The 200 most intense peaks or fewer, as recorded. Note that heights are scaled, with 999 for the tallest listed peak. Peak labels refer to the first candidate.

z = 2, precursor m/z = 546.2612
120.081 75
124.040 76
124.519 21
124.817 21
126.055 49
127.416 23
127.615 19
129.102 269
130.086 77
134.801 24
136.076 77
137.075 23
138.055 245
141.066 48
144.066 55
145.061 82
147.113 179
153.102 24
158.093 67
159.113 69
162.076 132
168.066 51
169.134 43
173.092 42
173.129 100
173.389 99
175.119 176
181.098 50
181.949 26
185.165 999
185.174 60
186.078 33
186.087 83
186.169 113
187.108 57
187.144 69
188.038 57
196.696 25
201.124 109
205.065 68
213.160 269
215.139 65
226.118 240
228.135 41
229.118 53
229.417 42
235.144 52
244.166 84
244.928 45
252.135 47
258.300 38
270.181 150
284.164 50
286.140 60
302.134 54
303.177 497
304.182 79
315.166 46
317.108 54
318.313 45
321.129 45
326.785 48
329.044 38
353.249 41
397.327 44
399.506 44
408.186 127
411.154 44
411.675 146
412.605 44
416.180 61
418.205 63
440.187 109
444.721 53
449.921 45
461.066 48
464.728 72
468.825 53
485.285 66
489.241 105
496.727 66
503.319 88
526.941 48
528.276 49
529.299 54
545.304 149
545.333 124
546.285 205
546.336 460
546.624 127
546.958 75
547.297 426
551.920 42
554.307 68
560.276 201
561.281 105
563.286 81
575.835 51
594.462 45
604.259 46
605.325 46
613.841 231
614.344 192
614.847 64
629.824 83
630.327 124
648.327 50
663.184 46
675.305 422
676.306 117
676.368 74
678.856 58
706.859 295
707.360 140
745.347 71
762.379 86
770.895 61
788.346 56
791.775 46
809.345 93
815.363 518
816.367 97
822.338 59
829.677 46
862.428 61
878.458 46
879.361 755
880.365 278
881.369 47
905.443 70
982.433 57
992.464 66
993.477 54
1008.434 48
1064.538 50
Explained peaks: 175.119 -> y1, 303.177 -> y2, 418.205 -> y3, 489.241 -> y4, 560.276 -> y5, 675.305 -> y6, 822.338 -> y7, 411.675 -> y7(2+), 879.361 -> y8, 440.187 -> y8(2+), 496.727 -> y9(2+), 213.160 -> b2, 270.181 -> b3, 158.093 -> y1-NH3, 815.363 -> y8-CH4SO, 408.186 -> y8-CH4SO(2+), 464.728 -> y9-CH4SO(2+), 185.165 -> a2, 304.182 -> y2 isotope, 561.281 -> y5 isotope, 676.306 -> y6 isotope, 816.367 -> y8-CH4SO isotope, 880.365 -> y8 isotope, 881.369 -> y8 2nd isotope
Suggested sequence: VIGM[Oxidation]DAADQR
Match confidence: 99%
PTMs: oxidation on M4; Elemental formula: C43H74N14O17S; Monoisotopic mass: 1090.5077 Da; Precursor mass error: +0.1 ppm; Share of listed intensity explained: 39%; Bonds covered: 9 of 9; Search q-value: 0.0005; Measured neutral mass: 1090.508 Da; Residues the ladder does not order: none

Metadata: Conditions of this sample: organism: human gut microbiota; material: fecal microbes (stool). Proteins were digested with trypsin. Mass spectrometer Orbitrap Fusion, fragmentation HCD.